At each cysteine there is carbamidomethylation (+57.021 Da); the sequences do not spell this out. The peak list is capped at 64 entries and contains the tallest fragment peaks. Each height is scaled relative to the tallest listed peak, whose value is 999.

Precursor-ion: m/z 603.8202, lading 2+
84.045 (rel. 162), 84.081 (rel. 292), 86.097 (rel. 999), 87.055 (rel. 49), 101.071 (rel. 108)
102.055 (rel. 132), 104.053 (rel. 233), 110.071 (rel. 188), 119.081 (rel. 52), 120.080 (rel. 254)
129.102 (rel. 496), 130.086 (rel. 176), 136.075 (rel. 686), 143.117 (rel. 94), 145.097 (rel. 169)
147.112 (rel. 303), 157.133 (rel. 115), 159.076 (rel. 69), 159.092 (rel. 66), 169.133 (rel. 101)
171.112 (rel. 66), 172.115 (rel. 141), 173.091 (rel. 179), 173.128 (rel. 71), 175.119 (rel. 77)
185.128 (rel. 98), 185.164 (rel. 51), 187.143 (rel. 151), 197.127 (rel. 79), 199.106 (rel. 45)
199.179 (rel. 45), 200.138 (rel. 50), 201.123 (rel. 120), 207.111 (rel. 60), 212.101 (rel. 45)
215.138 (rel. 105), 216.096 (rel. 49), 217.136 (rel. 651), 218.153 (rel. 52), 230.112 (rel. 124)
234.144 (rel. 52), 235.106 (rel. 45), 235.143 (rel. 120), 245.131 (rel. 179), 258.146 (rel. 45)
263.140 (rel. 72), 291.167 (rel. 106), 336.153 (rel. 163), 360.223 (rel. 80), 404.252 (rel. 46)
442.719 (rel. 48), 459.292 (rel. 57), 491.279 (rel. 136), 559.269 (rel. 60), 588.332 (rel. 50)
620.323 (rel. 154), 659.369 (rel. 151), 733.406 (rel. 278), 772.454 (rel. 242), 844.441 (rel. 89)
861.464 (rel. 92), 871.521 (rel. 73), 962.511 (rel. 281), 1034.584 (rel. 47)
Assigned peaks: E-H2O immonium at 84.045, K-NH3 immonium at 84.081, L/I immonium at 86.097, Q immonium at 101.071, E immonium at 102.055, M immonium at 104.053, y1-H2O at 129.102, y1-NH3 at 130.086, y1 at 147.112, a2 at 217.136, y2 at 234.144, b2 at 245.131, int. SLG at 258.146, y3 at 291.167, y4 at 404.252, y5 at 491.279, y6 at 620.323, y7 at 733.406, y8-NH3 at 844.441, y8 at 861.464, y9 at 962.511
Possible sequences:
- MLTQLESLGSK	90%
Modifications: none
Precursor error: -5.6 ppm
Cleavages seen: 9 of 10
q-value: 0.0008
Measured neutral mass: 1205.626 Da
Order not fixed by the main ion series: M1-L2

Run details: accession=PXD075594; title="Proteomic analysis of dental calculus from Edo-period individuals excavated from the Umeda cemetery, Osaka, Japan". Experimental condition: organism: Homo sapiens; material: dental calculus (archaeological). Protein cleavage by trypsin. Fragmentation by HCD; spectra measured on Q Exactive Plus.